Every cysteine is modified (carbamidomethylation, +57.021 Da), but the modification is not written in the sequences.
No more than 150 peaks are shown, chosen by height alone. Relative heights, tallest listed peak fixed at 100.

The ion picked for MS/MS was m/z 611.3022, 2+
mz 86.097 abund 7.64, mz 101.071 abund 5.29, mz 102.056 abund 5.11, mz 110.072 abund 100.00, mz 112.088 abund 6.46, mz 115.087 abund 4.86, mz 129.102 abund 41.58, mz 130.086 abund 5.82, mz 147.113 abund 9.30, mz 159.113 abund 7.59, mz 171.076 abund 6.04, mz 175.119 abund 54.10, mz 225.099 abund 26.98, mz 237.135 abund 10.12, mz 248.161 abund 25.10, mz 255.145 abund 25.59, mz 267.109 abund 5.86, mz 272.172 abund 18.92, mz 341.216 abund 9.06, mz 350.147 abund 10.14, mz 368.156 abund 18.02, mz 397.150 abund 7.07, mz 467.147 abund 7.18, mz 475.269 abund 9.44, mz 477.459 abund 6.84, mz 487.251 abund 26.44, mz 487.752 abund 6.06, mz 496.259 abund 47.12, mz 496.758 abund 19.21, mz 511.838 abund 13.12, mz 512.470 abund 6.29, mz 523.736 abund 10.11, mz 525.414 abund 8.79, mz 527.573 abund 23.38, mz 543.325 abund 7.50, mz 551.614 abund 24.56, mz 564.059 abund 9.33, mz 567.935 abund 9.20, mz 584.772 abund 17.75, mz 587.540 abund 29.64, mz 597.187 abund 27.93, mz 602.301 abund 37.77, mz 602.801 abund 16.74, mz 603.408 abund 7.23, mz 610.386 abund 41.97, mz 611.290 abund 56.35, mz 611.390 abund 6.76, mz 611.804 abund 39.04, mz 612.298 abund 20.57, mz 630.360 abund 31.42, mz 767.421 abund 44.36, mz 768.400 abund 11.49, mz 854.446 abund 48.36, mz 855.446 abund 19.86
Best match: TEHSHSGTLPR
P(correct): 99%
Molecular formula: C50H80N18O18
Theoretical neutral mass: 1220.5898 Da
Error: +0.0 ppm
Explained intensity: 53%
Cleavages seen: 7 of 10
Protein match: Integrin beta-4 (Itgb4, A2A863)
Taxon: Mus musculus
Neutral mass: 1220.590 Da
Residues the ladder does not order: T1-E2, G7-L9
Matched peaks: Imm-L/I 86.10, Imm-E 102.06, Imm-H 110.07, Imm-R-NH3 112.09, y1 175.12, HS internal 225.10, y2-NH3 255.15, EH internal 267.11, y2 272.17, b3-H2O 350.15, b3 368.16, y9-H2O(2+) 487.25, y9-H2O(2+) 13C 487.75, y9(2+) 496.26, y9(2+) 13C 496.76, y5 543.33, p-H2O(2+) 602.30, p-H2O(2+) 13C 602.80, y6 630.36, y7 767.42, y8 854.45, y8 13C 855.45

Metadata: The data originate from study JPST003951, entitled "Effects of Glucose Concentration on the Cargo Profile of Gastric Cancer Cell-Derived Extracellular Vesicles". Sample origin: Mus musculus. Conditions of this sample: strain: GAN-KP gastric cancer cells; material: extracellular vesicles from conditioned medium. The protease used was trypsin. The instrument used was Q Exactive.